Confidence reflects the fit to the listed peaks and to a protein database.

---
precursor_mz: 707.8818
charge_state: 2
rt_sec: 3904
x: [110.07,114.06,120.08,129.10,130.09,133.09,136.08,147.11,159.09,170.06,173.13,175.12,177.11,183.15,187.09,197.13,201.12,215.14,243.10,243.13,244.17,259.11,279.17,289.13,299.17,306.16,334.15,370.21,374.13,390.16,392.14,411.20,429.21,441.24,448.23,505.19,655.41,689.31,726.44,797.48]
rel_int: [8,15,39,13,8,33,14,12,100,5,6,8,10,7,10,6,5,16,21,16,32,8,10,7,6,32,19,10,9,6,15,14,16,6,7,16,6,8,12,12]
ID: [Acetyl]-AEFDLAALNALPK
Match confidence: very strong
Modifications: acetylation on the N-terminus | Monoisotopic mass: 1413.7504 Da | Error: -0.9 ppm | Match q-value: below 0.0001 | Neutral mass: 1413.749 Da | Stretches of unproven order: L8-L11
Annotation: y1+ (147.11); y2+ (244.17); y6+ (655.41); y7+ (726.44); y8+ (797.48); b1+ (114.06); b2+ (243.10); b3+ (390.16); b4+ (505.19); b6+ (689.31); y1-H2O+ (129.10); y1-NH3+ (130.09); ALN internal (299.17); AALN internal (370.21); EFD-H2O internal (374.13); EFD internal (392.14); imm. F (120.08)

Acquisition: Protein digestion was performed with trypsin. How were the spectra acquired? On Q Exactive, using HCD.